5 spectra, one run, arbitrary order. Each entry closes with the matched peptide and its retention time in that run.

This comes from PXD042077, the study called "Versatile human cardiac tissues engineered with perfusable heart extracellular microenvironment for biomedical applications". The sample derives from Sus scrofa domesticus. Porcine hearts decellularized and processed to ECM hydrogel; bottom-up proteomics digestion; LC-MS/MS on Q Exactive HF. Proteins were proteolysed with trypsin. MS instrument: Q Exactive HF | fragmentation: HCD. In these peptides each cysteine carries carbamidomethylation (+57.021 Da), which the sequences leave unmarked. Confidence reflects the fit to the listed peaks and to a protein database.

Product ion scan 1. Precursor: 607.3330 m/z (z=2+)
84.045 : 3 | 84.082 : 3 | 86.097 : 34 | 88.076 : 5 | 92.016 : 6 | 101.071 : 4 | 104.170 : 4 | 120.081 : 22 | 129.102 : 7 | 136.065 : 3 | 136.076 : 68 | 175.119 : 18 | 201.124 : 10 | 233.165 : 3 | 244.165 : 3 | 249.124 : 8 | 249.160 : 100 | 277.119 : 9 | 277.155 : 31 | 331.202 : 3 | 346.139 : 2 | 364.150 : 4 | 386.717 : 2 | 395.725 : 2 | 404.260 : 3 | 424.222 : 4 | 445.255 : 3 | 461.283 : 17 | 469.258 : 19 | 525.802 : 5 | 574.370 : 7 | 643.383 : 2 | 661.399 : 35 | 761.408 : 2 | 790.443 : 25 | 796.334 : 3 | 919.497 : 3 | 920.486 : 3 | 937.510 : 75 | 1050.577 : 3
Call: YIFESIGTKR, probability 99%
Assigned peaks: 249.160 = a2; 937.510 = y8; 136.076 = immonium Y; 661.399 = y6; 86.097 = immonium L/I; 277.155 = b2; 790.443 = y7; 120.081 = immonium F; 469.258 = y8^2+; 175.119 = y1; 461.283 = y4; 201.124 = int(SI); 277.119 = int(FE); 249.124 = int(FE-28); 574.370 = y5; 525.802 = y9^2+; 364.150 = int(FES); 424.222 = b3; 404.260 = y3; 919.497 = y8-18; 84.082 = immonium K-17; 84.045 = immonium E-18; 331.202 = y6^2+; 920.486 = y8-17; 386.717 = y7-18^2+; 643.383 = y6-18; 395.725 = y7^2+; 346.139 = int(FES-18)
RT: 32.8 min

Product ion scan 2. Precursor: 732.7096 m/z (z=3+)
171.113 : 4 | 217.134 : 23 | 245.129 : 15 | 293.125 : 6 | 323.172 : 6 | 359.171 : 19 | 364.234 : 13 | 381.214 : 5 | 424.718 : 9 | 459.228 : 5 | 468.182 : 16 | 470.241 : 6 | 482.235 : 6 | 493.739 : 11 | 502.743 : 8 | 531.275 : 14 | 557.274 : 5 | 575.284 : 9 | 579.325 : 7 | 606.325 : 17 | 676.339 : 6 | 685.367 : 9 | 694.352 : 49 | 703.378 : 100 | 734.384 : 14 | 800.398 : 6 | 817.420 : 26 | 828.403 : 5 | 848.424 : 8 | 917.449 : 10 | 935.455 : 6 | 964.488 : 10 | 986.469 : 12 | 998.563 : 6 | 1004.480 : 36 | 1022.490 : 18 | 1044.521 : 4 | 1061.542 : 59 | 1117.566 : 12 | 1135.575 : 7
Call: LIHSQDPGSSIPFNPPQFSK, probability 99%
Assigned peaks: 703.378 = y6; 1061.542 = y9; 694.352 = b6; 1004.480 = b10-18; 817.420 = y7; 217.134 = b4-18^2+; 359.171 = int(PFN); 1022.490 = b10; 606.325 = y5; 468.182 = int(HSQD); 245.129 = int(PF); 531.275 = y9^2+; 364.234 = b3; 1117.566 = b11-18; 964.488 = y8; 917.449 = b9-18; 424.718 = b8^2+; 685.367 = y6-18; 848.424 = b8; 502.743 = b10-18^2+; 1135.575 = b11; 579.325 = b5; 323.172 = int(PPQ); 470.241 = int(PPQF); 935.455 = b9; 676.339 = b6-18; 800.398 = y7-17; 381.214 = y3; 459.228 = b9-18^2+; 557.274 = int(PPQFS); 1044.521 = y9-17
RT: 37.1 min

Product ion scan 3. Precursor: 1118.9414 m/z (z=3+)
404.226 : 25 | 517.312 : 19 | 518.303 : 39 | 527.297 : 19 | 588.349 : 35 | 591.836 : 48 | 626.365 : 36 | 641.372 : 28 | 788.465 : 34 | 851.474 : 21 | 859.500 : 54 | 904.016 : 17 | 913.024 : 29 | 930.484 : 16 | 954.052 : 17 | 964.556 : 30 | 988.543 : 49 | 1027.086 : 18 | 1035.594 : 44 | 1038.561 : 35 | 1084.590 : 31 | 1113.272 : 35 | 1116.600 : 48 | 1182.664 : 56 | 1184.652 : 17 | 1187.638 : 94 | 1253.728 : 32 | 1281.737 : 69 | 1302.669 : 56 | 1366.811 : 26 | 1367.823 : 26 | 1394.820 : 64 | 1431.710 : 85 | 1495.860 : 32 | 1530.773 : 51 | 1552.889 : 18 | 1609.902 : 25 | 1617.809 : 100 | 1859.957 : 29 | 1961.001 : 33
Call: LEQRVPQIAFVITGGKSVEDAQEASLALTQR, probability 99%
Assigned peaks: 1617.809 = y15; 1187.638 = y11; 1431.710 = y13; 1281.737 = b11; 1394.820 = b12; 1302.669 = y12; 1182.664 = b10; 859.500 = y8; 1530.773 = y14; 988.543 = y9; 591.836 = b10^2+; 1116.600 = y10; 1035.594 = b9; 518.303 = b9^2+; 626.365 = b5; 1113.272 = parent-17^3+; 588.349 = y5; 788.465 = y7; 1961.001 = y19; 1495.860 = b13; 1084.590 = b20^2+; 964.556 = b8; 1859.957 = y18; 913.024 = b17^2+; 641.372 = b11^2+; 1609.902 = b15; 404.226 = y3; 851.474 = b7; 517.312 = y4; 527.297 = b4; 1027.086 = b19^2+; 1552.889 = b14; 904.016 = b17-18^2+; 954.052 = b18-17^2+; 930.484 = y18^2+
RT: 41.2 min

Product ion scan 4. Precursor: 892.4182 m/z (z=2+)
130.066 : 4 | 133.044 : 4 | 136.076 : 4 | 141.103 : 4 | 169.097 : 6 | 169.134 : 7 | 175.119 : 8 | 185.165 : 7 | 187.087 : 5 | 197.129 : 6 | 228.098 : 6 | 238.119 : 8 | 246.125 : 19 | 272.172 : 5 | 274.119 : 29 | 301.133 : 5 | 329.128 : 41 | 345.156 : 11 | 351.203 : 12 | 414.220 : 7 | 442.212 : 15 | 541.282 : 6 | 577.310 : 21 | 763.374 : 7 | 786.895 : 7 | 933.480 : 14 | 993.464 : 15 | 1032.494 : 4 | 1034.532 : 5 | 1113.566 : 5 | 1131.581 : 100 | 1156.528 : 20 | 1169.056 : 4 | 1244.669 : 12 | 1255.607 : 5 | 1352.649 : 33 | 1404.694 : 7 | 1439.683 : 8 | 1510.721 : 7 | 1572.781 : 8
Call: SWASPVYTEADGTFPR, probability 99%
Assigned peaks: 1352.649 = y12; 274.119 = b2; 577.310 = y5; 1156.528 = y10; 246.125 = a2; 993.464 = y9; 442.212 = int(WASP); 345.156 = b3; 1439.683 = y13; 175.119 = y1; 763.374 = y7; 1510.721 = y14; 1255.607 = y11; 272.172 = y2; 136.076 = immonium Y
Probably mixed in: VIPACLPTPNYVVADR, charge 2, m/z 892.98; its peaks: 541.282 = b5; 933.480 = y8; 1034.532 = y9; 1131.581 = y10; 1244.669 = y11; 1404.694 = y12; 1572.781 = y14
RT: 39.4 min

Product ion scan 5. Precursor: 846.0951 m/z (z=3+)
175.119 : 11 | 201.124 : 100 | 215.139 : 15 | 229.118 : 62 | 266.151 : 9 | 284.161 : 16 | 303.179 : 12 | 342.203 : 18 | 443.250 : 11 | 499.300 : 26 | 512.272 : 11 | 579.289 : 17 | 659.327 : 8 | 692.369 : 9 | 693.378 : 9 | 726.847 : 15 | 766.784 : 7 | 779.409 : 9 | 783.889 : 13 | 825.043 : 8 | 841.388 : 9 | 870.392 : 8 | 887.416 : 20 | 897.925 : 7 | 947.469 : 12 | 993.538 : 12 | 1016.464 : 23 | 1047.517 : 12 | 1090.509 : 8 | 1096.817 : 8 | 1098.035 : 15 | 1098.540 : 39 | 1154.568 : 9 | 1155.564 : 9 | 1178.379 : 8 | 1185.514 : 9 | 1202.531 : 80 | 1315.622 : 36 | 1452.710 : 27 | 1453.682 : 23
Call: DIITSIVNDLHIWENNCPVGAR, probability 99%
Assigned peaks: 201.124 = a2; 1202.531 = y10; 229.118 = b2; 1315.622 = y11; 499.300 = y5; 1016.464 = y9; 887.416 = y8; 342.203 = b3; 215.139 = int(IT); 726.847 = y12^2+; 1098.035 = y19^2+; 947.469 = y16^2+; 303.179 = y3; 1047.517 = y18^2+; 443.250 = b4; 175.119 = y1; 512.272 = b5-18; 1154.568 = y20^2+; 1185.514 = y10-17; 870.392 = y8-17; 659.327 = y6; 897.925 = y15^2+
RT: 51.7 min